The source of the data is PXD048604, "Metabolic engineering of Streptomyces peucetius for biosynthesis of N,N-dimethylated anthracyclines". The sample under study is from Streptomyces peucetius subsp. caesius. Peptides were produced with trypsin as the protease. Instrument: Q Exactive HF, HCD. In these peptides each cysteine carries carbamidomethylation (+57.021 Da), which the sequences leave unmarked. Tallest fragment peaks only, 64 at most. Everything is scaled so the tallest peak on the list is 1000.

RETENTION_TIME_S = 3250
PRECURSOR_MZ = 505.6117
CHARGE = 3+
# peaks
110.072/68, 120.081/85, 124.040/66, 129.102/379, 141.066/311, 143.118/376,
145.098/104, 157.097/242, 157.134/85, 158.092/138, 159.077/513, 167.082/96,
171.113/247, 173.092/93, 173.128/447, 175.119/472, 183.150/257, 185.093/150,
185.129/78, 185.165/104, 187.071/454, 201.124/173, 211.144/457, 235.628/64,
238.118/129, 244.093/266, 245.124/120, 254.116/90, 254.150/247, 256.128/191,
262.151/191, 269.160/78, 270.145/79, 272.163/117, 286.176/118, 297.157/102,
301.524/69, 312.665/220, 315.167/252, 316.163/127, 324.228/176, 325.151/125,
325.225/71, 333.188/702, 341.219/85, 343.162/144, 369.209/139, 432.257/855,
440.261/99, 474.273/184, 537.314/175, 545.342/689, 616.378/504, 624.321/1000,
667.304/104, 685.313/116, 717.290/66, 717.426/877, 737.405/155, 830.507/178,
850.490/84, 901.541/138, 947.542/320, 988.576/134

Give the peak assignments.
y1 175.119
y2 262.151
y3 333.188
y4 432.257
y5 545.342
y6 616.378
y7 717.426
y8 830.507
y9 901.541
y10 988.576
b2 187.071
b3 244.093
b4 343.162
b8 685.313
y1-NH3 158.092
y2-NH3 245.124
y3-NH3 316.163
b4-H2O 325.151
b8-H2O 667.304
a2 159.077
a4 315.167
internal GV-CO 129.102
internal VA-CO 143.118
internal TA-CO 145.098
internal GV 157.097
internal AI-CO 157.134
internal SP-H2O 167.082
internal VA 171.113
internal TA 173.092
internal SP 185.093
internal AI 185.129
internal PSA-H2O 238.118
internal SAI-H2O 254.150
internal PSA 256.128
internal SAI 272.163
internal AIT 286.176

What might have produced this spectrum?
GEGVSPSAITALVASR
Reliability: very strong, 99%

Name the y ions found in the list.
y1, y2, y3, y4, y5, y6, y7, y8, y9 and y10.

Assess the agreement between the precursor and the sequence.
Theoretical m/z = 505.6106, thus error = +2.1 ppm.

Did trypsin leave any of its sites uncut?
No missed sites.